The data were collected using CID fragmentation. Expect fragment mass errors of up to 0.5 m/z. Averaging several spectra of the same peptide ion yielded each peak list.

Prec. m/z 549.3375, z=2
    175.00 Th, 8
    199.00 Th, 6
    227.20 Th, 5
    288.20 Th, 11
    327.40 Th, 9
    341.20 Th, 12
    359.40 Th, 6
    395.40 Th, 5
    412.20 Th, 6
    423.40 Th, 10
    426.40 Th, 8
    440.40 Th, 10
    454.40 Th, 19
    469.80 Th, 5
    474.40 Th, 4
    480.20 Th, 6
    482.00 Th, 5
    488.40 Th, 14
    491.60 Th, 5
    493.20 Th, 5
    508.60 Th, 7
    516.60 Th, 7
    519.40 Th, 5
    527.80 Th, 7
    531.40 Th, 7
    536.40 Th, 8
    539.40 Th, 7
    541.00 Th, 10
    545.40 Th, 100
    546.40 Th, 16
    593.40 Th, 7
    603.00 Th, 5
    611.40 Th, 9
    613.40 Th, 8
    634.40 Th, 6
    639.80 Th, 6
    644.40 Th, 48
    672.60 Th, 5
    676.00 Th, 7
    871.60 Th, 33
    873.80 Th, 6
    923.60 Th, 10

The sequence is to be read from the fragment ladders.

The uncharged mass of the precursor at m/z 549.3375 (2+) is 1096.660 Da.

The y series is read from the C-terminus and starts from water plus a proton (19.018):
y1 175.00: +155.98 = R
y2 288.20: +113.20 = L/I
y3 359.40: +71.20 = A
y4 488.40: +129.00 = E
y5 545.40: +57.00 = G
y6 644.40: +99.00 = V
y8 871.60: +227.20 = a gap (could be A + R, or K/Q + V, or L/I + N, in either order)
From: last y ion; to: whole peptide (MH+); difference: 226.07 = a gap (could be E + P, or L/I + L/I, in either order)

b series from the N-terminal end, starting value H+ (1.007):
b2 227.20: +226.19 = a gap (could be E + P, or L/I + L/I, in either order)
b3 341.20: +114.00 = N
b4 454.40: +113.20 = L/I
b ion 923.60: +469.20 = an unresolved gap
Taking water and the last b ion from MH+ leaves 156.06 = R

Together the steps give [226.19]NLVGEALR, with each open stretch written as its mass. Any L could be I.

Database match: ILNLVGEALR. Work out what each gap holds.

226.19 = IL (calculated 226.168)
The whole peptide comes to 1096.660 Da, against 1096.660 measured.

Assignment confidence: almost certain, 99%
Peak annotations: 175.00 (y1), 288.20 (y2), 359.40 (y3), 488.40 (y4), 545.40 (y5), 644.40 (y6), 871.60 (y8), 227.20 (b2), 341.20 (b3), 454.40 (b4), 923.60 (b9), 536.40 (b5-NH3), 593.40 (b6-NH3), 426.40 (a4), 546.40 (y5 isotope)